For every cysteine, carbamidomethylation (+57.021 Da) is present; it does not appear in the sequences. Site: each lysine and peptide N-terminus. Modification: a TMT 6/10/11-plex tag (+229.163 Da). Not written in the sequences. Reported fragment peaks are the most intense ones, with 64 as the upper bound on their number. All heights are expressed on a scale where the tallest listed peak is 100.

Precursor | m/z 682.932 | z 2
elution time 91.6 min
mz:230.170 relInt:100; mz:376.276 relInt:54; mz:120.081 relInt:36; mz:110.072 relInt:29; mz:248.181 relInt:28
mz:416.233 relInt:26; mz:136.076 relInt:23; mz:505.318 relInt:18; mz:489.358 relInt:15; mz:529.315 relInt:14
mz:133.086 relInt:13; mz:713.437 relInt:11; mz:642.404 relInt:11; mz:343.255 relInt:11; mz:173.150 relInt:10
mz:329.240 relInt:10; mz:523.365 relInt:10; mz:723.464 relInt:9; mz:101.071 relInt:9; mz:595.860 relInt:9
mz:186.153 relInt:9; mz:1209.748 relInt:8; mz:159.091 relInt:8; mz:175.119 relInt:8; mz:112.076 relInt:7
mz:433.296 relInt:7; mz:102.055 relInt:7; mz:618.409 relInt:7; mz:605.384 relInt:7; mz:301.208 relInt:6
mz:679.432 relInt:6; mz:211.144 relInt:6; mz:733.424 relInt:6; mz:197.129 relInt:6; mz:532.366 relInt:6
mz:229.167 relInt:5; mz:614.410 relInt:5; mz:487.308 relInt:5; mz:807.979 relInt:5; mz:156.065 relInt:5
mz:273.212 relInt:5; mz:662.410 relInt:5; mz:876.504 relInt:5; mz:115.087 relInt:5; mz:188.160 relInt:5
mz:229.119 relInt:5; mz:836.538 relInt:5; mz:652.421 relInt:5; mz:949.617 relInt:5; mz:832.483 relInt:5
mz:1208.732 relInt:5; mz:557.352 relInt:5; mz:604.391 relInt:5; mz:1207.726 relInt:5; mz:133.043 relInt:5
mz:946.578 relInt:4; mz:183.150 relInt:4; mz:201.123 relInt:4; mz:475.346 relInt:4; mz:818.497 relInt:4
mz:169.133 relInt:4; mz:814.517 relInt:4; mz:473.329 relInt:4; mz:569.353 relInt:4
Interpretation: ADILAYLK (almost certain)
Mods: only the fixed ones; Monoisotopic mass: 1363.8481 Da; Order not fixed by the main ion series: none
Interpreted peaks: 136.076 (immonium Y); 230.170 (whole tag); 273.212 (a1); 301.208 (b1); 376.276 (y1); 416.233 (b2); 489.358 (y2); 529.315 (b3); 614.410 (a4); 642.404 (b4); 652.421 (y3); 713.437 (b5); 723.464 (y4); 836.538 (y5); 876.504 (b6); 949.617 (y6)

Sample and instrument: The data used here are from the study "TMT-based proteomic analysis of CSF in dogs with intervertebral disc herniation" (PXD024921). Organism: Canis lupus familiaris. Experimental condition: material: cerebrospinal fluid; multiplexed groups: intervertebral disc herniation and healthy control, with pooled internal standard. Peptides were produced with trypsin as the protease. Tandem mass spectra were obtained on Q Exactive Plus.